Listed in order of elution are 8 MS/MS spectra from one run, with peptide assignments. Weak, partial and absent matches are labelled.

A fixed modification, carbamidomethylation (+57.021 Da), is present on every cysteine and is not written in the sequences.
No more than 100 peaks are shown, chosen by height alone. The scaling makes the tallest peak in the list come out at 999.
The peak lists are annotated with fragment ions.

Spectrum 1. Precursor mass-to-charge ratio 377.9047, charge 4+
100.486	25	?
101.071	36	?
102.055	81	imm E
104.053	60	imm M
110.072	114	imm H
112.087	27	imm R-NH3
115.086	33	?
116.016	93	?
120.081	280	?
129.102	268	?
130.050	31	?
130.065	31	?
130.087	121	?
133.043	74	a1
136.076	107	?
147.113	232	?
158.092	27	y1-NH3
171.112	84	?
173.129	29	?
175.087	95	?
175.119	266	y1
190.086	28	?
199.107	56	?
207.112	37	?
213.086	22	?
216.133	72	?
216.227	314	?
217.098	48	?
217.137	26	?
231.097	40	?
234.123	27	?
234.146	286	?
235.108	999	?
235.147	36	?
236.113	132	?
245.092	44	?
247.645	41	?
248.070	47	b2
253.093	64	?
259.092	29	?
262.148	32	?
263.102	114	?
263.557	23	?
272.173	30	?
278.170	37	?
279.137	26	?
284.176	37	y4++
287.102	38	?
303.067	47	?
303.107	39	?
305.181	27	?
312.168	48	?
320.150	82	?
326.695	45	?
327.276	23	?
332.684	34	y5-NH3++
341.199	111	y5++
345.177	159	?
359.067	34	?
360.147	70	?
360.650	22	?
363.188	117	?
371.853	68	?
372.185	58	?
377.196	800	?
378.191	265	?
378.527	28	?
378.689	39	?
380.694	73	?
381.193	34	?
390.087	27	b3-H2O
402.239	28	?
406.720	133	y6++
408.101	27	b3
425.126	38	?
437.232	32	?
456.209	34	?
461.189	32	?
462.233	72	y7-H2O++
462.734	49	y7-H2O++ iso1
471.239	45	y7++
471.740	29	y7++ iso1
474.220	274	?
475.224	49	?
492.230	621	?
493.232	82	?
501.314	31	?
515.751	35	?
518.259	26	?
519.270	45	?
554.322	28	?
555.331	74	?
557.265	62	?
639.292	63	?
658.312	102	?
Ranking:
#1 CSCCEMNVHRR (confidence 90%)

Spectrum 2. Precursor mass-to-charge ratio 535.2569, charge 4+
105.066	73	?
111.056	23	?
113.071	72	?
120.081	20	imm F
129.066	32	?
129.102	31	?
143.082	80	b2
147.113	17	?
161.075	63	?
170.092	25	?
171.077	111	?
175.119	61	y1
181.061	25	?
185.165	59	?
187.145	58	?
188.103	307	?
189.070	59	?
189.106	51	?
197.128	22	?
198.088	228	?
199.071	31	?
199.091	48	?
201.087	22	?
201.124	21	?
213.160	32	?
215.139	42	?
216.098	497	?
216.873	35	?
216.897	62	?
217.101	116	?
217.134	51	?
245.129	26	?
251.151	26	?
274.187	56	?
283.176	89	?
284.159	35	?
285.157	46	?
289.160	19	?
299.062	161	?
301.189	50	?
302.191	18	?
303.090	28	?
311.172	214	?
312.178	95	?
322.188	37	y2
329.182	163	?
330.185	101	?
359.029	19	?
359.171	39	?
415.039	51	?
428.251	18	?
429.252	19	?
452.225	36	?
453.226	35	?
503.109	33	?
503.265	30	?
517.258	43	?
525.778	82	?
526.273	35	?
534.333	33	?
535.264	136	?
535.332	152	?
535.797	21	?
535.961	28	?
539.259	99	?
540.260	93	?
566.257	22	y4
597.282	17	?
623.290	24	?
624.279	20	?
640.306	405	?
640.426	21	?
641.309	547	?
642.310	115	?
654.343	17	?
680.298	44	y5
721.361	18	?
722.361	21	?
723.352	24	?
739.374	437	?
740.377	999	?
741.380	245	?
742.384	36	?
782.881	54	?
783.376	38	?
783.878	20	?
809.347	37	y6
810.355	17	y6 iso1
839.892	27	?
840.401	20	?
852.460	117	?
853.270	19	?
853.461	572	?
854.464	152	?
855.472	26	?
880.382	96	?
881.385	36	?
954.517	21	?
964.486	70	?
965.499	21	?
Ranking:
#1 AAVETTLRETQEENDEFR (confidence 90%)
Probably mixed in: NTIVTSYNR, 2+, precursor 534.28. Ions: 216.098 is b2, 289.160 is y2, 329.182 is b3, 428.251 is b4, 452.225 is y3, 539.259 is y4, 640.306 is y5, 739.374 is y6, 852.460 is y7

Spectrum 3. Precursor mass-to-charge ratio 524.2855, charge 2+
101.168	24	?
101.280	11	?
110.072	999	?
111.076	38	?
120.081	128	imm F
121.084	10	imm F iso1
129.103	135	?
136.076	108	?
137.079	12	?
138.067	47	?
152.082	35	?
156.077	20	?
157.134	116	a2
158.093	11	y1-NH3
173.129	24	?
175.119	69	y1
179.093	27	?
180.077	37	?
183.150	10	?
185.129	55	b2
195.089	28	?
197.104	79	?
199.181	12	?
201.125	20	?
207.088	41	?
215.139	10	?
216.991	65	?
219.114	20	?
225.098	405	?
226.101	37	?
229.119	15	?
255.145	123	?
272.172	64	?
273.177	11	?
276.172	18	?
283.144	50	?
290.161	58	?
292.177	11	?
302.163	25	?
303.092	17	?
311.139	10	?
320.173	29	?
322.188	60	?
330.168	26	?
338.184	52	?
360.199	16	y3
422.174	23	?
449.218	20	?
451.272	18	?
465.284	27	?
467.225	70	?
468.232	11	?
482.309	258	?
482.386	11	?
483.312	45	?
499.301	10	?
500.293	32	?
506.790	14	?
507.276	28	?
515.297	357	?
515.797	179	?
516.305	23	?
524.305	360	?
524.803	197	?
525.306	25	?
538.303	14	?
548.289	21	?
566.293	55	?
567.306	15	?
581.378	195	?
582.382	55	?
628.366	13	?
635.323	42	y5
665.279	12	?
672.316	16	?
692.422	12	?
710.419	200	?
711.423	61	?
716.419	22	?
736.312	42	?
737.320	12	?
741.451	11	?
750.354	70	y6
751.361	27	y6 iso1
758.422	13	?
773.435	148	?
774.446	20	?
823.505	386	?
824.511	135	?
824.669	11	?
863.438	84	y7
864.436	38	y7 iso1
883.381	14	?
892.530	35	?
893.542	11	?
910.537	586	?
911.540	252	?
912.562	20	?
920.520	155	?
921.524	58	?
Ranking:
#1 AIIDQFGQR (confidence 90%)

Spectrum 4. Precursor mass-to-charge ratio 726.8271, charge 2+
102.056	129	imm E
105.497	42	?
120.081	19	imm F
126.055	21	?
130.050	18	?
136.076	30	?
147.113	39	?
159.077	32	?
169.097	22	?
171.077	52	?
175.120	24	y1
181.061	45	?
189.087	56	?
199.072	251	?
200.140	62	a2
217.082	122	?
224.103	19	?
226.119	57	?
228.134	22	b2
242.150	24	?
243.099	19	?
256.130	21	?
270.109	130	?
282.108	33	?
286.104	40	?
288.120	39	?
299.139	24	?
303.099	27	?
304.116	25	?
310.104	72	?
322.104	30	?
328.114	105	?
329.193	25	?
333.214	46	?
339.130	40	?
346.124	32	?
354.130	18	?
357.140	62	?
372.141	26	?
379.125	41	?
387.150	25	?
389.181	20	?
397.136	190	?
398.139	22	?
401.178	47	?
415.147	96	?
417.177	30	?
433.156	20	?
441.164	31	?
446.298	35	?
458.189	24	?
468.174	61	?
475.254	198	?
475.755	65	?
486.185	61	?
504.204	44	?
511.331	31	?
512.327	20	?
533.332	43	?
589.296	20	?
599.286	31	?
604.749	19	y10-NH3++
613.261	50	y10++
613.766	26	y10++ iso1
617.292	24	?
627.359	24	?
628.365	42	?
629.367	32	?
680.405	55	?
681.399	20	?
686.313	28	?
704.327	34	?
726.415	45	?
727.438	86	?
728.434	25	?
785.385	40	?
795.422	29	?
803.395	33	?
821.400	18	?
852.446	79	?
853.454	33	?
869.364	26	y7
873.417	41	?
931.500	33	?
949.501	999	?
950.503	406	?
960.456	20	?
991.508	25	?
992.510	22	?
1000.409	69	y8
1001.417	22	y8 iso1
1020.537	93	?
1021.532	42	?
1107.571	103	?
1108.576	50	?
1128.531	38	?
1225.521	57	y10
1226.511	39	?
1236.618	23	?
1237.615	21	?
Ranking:
#1 NIPQMSFDDTER (confidence 90%)
Probably mixed in: ESESAPGDFSLSVK, 2+, precursor 726.85. Ions: 147.113 is y1, 217.082 is b2, 333.214 is y3, 346.124 is b3, 433.156 is b4, 446.298 is y4, 533.332 is y5, 795.422 is y7, 852.446 is y8, 949.501 is y9, 1020.537 is y10, 1107.571 is y11, 1236.618 is y12

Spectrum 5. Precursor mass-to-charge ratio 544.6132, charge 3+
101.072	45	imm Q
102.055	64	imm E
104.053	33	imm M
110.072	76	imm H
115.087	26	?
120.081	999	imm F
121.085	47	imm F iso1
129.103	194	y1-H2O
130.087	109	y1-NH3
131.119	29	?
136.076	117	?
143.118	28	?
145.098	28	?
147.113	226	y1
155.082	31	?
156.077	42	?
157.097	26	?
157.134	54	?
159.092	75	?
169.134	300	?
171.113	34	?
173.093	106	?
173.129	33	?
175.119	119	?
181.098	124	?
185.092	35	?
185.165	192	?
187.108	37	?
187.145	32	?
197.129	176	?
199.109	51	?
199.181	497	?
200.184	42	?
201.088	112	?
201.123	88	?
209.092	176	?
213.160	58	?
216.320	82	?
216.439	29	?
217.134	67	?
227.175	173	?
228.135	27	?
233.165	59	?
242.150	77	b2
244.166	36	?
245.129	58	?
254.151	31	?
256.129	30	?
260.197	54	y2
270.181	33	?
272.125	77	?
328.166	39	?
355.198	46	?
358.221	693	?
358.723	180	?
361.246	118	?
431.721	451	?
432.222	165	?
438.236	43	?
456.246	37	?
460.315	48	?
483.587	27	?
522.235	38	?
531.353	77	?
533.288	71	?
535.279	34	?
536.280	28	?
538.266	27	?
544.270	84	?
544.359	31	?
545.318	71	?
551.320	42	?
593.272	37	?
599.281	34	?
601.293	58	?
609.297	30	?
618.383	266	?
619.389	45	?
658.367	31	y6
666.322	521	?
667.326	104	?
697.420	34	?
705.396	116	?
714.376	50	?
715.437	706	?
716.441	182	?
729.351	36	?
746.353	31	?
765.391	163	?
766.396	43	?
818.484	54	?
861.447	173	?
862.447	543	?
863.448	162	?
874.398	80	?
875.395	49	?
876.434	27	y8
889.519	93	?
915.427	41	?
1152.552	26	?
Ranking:
#1 IQQLSEGSMFGHGLK (confidence 60%)

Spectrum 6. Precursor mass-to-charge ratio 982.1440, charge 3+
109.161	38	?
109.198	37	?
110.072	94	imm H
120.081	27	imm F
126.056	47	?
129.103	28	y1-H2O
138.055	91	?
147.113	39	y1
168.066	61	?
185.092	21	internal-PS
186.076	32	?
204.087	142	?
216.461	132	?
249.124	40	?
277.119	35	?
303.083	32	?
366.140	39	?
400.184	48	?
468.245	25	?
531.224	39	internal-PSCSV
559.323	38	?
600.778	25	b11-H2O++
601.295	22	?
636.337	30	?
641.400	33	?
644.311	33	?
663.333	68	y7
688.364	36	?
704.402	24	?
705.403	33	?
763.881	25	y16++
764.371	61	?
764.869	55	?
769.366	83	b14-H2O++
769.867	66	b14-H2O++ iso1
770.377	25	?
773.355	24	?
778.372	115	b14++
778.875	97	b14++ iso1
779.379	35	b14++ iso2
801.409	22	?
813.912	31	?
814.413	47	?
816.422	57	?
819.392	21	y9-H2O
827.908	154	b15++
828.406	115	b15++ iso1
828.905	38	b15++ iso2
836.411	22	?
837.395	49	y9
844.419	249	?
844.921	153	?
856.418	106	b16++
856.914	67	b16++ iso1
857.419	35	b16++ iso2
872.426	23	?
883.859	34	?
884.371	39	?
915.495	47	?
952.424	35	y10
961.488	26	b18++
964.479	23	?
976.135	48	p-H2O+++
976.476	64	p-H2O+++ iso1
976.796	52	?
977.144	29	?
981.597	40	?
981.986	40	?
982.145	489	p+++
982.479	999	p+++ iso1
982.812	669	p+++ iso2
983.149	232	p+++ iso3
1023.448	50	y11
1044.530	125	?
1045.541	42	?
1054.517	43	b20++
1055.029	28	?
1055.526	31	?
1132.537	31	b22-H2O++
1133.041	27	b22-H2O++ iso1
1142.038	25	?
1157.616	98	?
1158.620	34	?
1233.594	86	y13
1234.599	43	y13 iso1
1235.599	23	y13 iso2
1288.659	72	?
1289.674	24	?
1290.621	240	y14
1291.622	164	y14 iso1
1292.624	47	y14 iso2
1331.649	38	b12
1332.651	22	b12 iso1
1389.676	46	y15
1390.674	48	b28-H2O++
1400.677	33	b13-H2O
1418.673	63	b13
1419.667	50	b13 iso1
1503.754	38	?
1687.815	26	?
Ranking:
#1 RFPEAPSCSVSISHVGPIADSSPASSSSK (confidence 99%)

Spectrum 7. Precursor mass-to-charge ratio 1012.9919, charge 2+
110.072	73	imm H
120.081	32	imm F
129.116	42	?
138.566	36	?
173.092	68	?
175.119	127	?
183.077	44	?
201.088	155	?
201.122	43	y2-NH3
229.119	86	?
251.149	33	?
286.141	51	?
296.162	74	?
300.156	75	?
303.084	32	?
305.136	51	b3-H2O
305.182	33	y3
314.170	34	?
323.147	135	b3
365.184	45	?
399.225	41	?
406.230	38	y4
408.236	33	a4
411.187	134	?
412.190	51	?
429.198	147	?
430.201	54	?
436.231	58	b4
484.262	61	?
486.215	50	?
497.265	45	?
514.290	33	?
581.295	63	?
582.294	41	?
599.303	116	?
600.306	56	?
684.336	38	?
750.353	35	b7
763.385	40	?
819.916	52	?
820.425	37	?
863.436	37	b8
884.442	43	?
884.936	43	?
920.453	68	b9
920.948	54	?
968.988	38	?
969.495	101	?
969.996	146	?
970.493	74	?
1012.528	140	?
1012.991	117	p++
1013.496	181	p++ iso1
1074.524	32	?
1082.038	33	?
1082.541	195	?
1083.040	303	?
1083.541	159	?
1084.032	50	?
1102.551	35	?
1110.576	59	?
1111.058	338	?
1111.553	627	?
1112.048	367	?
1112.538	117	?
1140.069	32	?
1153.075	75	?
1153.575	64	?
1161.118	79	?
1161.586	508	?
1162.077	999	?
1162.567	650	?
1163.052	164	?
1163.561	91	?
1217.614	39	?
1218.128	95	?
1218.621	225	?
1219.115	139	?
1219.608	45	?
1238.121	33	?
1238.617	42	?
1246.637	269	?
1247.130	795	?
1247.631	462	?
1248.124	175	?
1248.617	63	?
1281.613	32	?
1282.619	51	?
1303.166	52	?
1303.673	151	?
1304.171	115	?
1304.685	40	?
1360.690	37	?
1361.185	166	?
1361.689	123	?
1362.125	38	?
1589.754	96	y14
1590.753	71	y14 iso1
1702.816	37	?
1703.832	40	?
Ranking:
#1 GQHLGEQLGFEFFETSAK (confidence 90%)
Probably mixed in: EALDLGITGPEGIEISRPEELEAEATHR, 3+, precursor 1011.51. Ions: 175.119 is y1, 201.088 is b2, 314.170 is b3, 429.198 is b4, 484.262 is y4, 599.303 is b6, 1153.575 is b12, 1281.613 is y11

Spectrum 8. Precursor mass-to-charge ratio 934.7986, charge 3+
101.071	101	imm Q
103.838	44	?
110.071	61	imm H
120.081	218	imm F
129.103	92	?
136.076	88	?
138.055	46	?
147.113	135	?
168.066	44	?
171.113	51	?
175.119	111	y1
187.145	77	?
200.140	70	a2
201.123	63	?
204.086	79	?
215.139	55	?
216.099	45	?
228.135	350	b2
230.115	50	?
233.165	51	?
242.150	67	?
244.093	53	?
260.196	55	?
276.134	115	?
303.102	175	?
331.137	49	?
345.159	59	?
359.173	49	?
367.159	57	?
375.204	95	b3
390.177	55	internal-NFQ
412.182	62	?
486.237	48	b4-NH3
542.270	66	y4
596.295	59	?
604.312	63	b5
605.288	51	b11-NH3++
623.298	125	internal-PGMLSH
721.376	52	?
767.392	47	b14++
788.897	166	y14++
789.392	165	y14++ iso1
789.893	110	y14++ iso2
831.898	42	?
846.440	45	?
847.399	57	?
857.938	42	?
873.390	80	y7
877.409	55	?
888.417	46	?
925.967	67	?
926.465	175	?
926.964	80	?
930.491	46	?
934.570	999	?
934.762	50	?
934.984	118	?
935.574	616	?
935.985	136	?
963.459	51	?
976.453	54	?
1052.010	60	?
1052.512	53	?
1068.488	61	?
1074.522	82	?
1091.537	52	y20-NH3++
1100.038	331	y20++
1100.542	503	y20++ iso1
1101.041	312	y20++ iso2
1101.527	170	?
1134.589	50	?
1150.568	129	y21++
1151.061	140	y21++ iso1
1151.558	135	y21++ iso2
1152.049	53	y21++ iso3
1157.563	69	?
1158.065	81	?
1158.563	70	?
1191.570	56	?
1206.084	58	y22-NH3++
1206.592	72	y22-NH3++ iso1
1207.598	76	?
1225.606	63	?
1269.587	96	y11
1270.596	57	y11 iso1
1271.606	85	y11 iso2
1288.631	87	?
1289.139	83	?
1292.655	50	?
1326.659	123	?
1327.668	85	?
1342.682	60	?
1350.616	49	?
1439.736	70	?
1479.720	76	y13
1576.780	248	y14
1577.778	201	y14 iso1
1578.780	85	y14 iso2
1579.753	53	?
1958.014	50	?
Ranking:
#1 INFQTPGMLSHPPIPIADMAEHTER (confidence 90%)

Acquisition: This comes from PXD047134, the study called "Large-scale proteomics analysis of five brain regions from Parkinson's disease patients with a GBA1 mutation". organism=Homo sapiens. Sample details: material: brain tissue; clinical group: idiopathic Parkinson's disease. The sample was digested using trypsin. Fragmentation: HCD; instrument: Q Exactive HF.